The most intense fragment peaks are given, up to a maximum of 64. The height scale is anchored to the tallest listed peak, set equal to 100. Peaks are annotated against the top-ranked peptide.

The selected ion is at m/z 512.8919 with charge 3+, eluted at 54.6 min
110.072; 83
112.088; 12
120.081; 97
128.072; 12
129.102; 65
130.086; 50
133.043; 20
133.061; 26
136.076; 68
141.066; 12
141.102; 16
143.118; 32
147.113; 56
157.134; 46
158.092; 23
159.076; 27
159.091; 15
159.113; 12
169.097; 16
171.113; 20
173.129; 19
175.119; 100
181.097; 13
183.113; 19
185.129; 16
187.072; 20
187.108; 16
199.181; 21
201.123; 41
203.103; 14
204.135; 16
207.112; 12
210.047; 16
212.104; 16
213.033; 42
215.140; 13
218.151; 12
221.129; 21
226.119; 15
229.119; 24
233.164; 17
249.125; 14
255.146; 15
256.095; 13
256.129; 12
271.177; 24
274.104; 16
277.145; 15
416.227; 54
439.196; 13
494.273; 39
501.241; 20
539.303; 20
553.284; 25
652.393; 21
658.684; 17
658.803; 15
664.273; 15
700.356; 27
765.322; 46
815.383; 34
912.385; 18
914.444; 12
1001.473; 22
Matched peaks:
110.072 → immonium H
112.088 → immonium R-NH3
120.081 → immonium F
133.043 → immonium C(cam)
201.123 → a_2
203.103 → y_2
229.119 → b_2
277.145 → y_5^2
416.227 → y_4
501.241 → y_9^2
553.284 → y_5
700.356 → y_6
815.383 → y_7
914.444 → y_8
1001.473 → y_9
Peptide call: IDC[Carbamidomethyl]M[Oxidation]SVDFHGRPS
Reliability: 99%
Not ruled out: none close
Modifications: carbamidomethylation on C3 and oxidation on M4
Chemical formula: C63H97N19O22S2
Calculated mass: 1535.6497 Da
Precursor error: +2.7 ppm
Protein: Amiloride-sensitive sodium channel (del-6, Q8MPW0)
Location: 278-290
Organism: Caenorhabditis elegans
Precursor neutral mass: 1535.654 Da
Peptide ends: one end was not made by the enzyme

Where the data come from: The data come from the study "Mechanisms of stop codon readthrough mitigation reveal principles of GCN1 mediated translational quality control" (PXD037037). Species listed for the study: Caenorhabditis elegans and Homo sapiens. The sample was digested using trypsin. Instrument = Q Exactive HF; fragmentation = HCD.